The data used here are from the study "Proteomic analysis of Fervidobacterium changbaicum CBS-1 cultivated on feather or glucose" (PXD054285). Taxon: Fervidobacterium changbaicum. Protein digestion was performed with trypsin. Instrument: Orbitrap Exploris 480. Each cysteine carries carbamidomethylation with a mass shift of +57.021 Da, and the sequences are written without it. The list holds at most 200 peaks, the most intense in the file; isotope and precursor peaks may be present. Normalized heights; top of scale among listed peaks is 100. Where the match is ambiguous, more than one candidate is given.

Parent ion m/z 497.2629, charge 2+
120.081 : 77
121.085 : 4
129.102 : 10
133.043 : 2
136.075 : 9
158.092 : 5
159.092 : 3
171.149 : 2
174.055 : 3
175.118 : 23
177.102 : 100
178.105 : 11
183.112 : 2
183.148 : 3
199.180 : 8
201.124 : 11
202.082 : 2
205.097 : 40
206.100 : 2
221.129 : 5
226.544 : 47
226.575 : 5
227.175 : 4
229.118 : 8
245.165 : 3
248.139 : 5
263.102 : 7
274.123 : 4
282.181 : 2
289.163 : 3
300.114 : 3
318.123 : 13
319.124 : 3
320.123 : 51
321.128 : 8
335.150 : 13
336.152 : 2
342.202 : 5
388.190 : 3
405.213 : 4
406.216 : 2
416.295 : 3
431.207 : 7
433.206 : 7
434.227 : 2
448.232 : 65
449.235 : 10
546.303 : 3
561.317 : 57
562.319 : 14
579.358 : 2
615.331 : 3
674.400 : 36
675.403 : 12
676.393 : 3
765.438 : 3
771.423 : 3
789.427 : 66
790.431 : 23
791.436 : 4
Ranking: {"GFDLILCR": "99%"}
Mods: only the fixed ones | Elemental formula: C44H72N12O12S | Explained intensity: 84% | Cleavages seen: 6 of 7 | Protein match: protein-glutamate O-methyltransferase (CBS1_04440, A0ABX5QRG7) | Location: 221-228 | Species: Fervidobacterium changbaicum | Neutral mass: 992.511 Da | Residues the ladder does not order: G1-F2
Identified fragments:
* 177.102 = a2
* 120.081 = Imm-F
* 789.427 = y6
* 448.232 = y3
* 561.317 = y4
* 320.123 = b3
* 205.097 = b2
* 674.400 = y5
* 790.431 = y6 M+1
* 175.118 = y1
* 562.319 = y4 M+1
* 335.150 = y2
* 318.123 = y2-NH3
* 675.403 = y5 M+1
* 178.105 = a2 M+1
* 201.124 = int(DL-CO)
* 449.235 = y3 M+1
* 321.128 = b3 M+1
* 229.118 = int(DL)
* 199.180 = int(LI-CO)
* 263.102 = int(FD)
* 433.206 = b4
* 431.207 = y3-NH3
* 158.092 = y1-NH3
* 342.202 = int(DLI)
* 405.213 = a4
* 791.436 = y6 M+2
* 274.123 = int(LC)
* 227.175 = int(LI)
* 121.085 = Imm-F M+1
* 771.423 = y6-H2O
* 319.124 = y2-NH3 M+1
* 206.100 = b2 M+1
* 336.152 = y2 M+1
* 406.216 = a4 M+1
* 133.043 = Imm-C(cam)